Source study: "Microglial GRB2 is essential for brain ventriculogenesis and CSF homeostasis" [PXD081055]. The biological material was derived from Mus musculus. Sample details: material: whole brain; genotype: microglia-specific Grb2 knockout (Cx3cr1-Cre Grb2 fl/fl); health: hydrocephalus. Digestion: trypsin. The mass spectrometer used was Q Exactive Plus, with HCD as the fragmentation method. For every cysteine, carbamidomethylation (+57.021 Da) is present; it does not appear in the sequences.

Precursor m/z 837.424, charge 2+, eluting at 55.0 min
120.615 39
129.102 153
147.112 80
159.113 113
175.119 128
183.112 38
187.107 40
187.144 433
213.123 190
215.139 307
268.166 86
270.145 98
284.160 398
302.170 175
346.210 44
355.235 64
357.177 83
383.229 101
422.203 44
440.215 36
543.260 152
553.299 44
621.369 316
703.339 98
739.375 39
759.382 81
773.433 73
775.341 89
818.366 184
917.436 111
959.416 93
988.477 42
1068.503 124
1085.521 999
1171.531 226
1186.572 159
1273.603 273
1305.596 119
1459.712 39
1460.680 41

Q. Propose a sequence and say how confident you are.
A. TLSVSTPAVDNNEAQK
Estimated confidence: near certain, 99%
Lower-ranked matches: none

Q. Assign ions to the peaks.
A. 147.112 -> y1, 346.210 -> y3, 703.339 -> y6, 818.366 -> y7, 917.436 -> y8, 988.477 -> y9, 1085.521 -> y10, 543.260 -> y10^2, 1186.572 -> y11, 1273.603 -> y12, 1459.712 -> y14, 215.139 -> b2, 302.170 -> b3, 129.102 -> y1-H2O, 284.160 -> b3-H2O, 383.229 -> b4-H2O, 187.144 -> a2, 159.113 -> int SV-CO, 187.107 -> int SV, 268.166 -> int PAV, 270.145 -> int TPA, 357.177 -> int STPA